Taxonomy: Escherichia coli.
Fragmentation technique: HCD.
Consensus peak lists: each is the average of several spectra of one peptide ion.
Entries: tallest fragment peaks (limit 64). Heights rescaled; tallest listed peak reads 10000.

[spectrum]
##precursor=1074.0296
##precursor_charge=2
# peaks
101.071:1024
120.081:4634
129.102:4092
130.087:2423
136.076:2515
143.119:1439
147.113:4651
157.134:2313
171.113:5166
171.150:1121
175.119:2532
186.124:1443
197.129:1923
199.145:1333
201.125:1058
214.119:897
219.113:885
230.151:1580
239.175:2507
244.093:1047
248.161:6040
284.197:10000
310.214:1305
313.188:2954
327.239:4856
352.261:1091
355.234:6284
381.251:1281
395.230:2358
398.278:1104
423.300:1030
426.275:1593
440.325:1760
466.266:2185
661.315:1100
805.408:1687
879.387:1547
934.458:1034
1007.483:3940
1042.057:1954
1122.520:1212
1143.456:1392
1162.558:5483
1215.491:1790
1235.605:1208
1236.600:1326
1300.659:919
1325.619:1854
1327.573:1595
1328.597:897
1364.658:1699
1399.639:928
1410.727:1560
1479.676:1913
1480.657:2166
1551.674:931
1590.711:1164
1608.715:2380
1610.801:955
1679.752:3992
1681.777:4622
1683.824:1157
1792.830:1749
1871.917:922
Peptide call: LGLALAEDEIDYLQDAFTK + a sodium ion in place of a proton (+21.982 Da) (site open), probability 0.99
Organism: Escherichia coli
Fragment annotation:
ion	m/z
y1	147.11
y2	248.16
y3	395.23
y4	466.27
y12	1479.68
y13	1608.72
y14	1679.75
y15	1792.83
b2	171.11
b3	284.20
b4	355.23
b8	805.41
b9	934.46
b11	1162.56
b12	1325.62
b15	1681.78
y1-H2O	129.10
y1-NH3	130.09
y2-H2O	230.15
y13-H2O	1590.71
a2	143.12
a4	327.24
int AF	219.11
int QD	244.09
imm Q	101.07
imm F	120.08
imm Y	136.08
y12 M+1	1480.66